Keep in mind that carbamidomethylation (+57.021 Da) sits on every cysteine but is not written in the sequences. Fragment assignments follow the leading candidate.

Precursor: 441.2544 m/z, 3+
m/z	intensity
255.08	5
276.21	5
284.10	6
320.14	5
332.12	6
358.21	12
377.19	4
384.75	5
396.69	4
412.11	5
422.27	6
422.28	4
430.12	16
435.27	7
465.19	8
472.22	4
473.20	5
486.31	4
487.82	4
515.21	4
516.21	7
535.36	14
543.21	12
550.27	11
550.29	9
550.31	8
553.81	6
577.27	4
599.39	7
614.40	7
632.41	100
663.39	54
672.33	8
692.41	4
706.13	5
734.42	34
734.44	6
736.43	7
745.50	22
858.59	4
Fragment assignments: 422.28 is y3+, 535.36 is y4+, 632.41 is y5+, 745.50 is y6+, 858.59 is y7+, 332.12 is b3-NH3+, 672.33 is b6-H2O+, 358.21 is int PLF
Best candidate: NFSDLLPLFKK, probability 99%
Modified residues: none | Molecular formula: C64H100N14O16 | Precursor error: -2.1 ppm | Intensity explained: 38% | Cleavages seen: 5 of 10 | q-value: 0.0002 | Protein's organism: Chryseobacterium nematophagum | Measured neutral mass: 1320.741 Da | Order not fixed by the main ion series: N1-D4, F9-K11

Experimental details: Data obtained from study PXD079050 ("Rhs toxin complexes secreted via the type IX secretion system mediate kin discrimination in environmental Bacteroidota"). The sample derives from Chryseobacterium nematophagum. Enzymatic digestion was performed using trypsin. The spectra were recorded on timsTOF HT.